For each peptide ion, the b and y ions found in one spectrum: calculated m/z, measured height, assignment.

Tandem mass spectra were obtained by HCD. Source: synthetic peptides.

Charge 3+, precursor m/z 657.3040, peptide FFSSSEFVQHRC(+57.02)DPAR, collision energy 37
175.119 29 y1
295.144 11 b2
343.209 100 y3
643.315 6 y10(2+)
751.352 5 y12(2+)
794.868 13 y13(2+)
838.384 46 y14(2+)
911.918 6 y15(2+)

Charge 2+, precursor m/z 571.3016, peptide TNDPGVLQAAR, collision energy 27
175.119 3 y1
216.098 27 b2
246.156 3 y2
279.672 1 y5(2+)
317.193 7 y3
331.125 42 b3
357.716 1 y7(2+)
406.243 56 y8(2+)
428.178 1 b4
445.252 13 y4
463.756 14 y9(2+)
485.199 1 b5
520.778 1 y10(2+)
558.336 42 y5
584.267 9 b6
657.404 6 y6
697.352 3 b7
714.426 19 y7
811.478 100 y8
825.410 1 b8
896.447 1 b9
926.505 29 y9
967.484 1 b10
1040.548 1 y10

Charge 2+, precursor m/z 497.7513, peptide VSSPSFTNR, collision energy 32
175.119 11 y1
187.108 14 b2
289.162 5 y2
312.659 1 y5(2+)
361.185 69 y6(2+)
390.210 21 y3
404.701 11 y7(2+)
537.278 38 y4
624.310 71 y5
721.363 100 y6
808.395 52 y7
895.427 54 y8

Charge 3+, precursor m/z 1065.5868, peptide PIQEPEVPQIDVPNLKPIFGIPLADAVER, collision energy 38
175.119 16 y1
211.144 43 b2
304.162 3 y2
339.203 100 b3
403.230 2 y3
435.738 1 y8(2+)
468.245 57 b4
474.267 61 y4
565.298 5 b5
589.294 6 y5
660.331 3 y6
694.341 13 b6
763.440 2 y14(2+)
773.415 2 y7
793.409 21 b7
870.468 47 y8
925.530 4 y17(2+)
975.065 2 y18(2+)
983.552 4 y9
1018.520 3 b9
1040.573 15 y10
1187.642 14 y11
1201.676 5 y22(2+)
1246.631 1 b11
1300.726 4 y12
1345.700 1 b12
1364.258 1 y25(2+)
1397.779 100 y13
1525.874 9 y14
1638.958 2 y15
1753.001 2 y16
1850.053 19 y17
1949.122 2 y18

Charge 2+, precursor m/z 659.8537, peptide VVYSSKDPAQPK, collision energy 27
147.113 2 y1
199.144 32 b2
244.166 68 y2
362.207 9 b3
372.224 3 y3
435.738 2 y8(2+)
449.239 3 b4
479.254 12 y9(2+)
538.275 1 b10(2+)
540.314 71 y5
560.785 100 y10(2+)
610.320 20 y11(2+)
655.341 14 y6
664.366 4 b6
779.393 51 b7
783.436 10 y7
870.468 17 y8
947.483 5 b9
957.500 27 y9
1075.542 35 b10
1120.563 41 y10

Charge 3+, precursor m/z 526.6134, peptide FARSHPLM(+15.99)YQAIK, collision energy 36
147.113 55 y1
260.197 10 y2
300.156 19 b5(2+)
331.234 4 y3
348.682 13 b6(2+)
375.214 5 b3
405.224 17 b7(2+)
459.293 4 y4
462.246 7 b4
478.742 46 b8(2+)
490.268 4 y8(2+)
560.274 21 b9(2+)
599.305 100 b5
622.356 8 y5
624.303 21 b10(2+)
659.822 5 b11(2+)
696.358 4 b6
769.391 7 y6
809.442 9 b7
882.475 6 y7
956.477 8 b8

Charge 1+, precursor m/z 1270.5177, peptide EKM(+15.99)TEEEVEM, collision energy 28
258.145 9 b2
405.180 23 b3
506.228 11 b4
635.271 31 b5
764.313 37 b6
893.356 48 b7
992.424 100 b8
1121.467 54 b9

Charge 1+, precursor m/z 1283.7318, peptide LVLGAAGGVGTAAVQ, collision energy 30
147.076 16 y1
213.160 10 b2
246.145 19 y2
317.182 8 y3
326.244 4 b3
383.265 9 b4
388.219 11 y4
454.302 27 b5
489.267 6 y5
525.340 37 b6
546.288 12 y6
582.361 23 b7
639.382 100 b8
645.357 10 y7
702.378 11 y8
738.451 70 b9
759.400 17 y9
795.472 19 b10
830.437 6 y10
896.520 20 b11
967.557 19 b12
1038.594 24 b13
1071.579 5 y13
1137.663 5 b14

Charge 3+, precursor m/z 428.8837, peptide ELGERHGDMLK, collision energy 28
147.113 29 y1
243.134 3 b2
260.197 6 y2
350.676 2 y6(2+)
390.193 2 b7(2+)
391.237 10 y3
428.727 12 y7(2+)
447.707 8 b8(2+)
493.248 4 y8(2+)
521.759 100 y9(2+)
563.286 12 y5
578.301 19 y10(2+)
700.345 2 y6

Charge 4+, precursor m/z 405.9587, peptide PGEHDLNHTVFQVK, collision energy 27
147.113 55 y1
155.081 6 b2
211.095 38 b4(2+)
246.181 25 y2
261.158 9 y4(2+)
268.609 24 b5(2+)
300.803 35 b8(3+)
325.151 6 b6(2+)
334.486 30 b9(3+)
374.240 8 y3
382.172 8 b7(2+)
421.183 9 b4
429.745 5 y7(2+)
450.702 44 b8(2+)
486.767 7 y8(2+)
501.225 30 b9(2+)
508.592 33 y13(3+)
521.308 100 y4
536.210 20 b5
543.309 16 y9(2+)
600.822 23 y10(2+)
620.377 57 y5
624.294 23 b11(2+)
721.424 22 y6
763.337 32 b7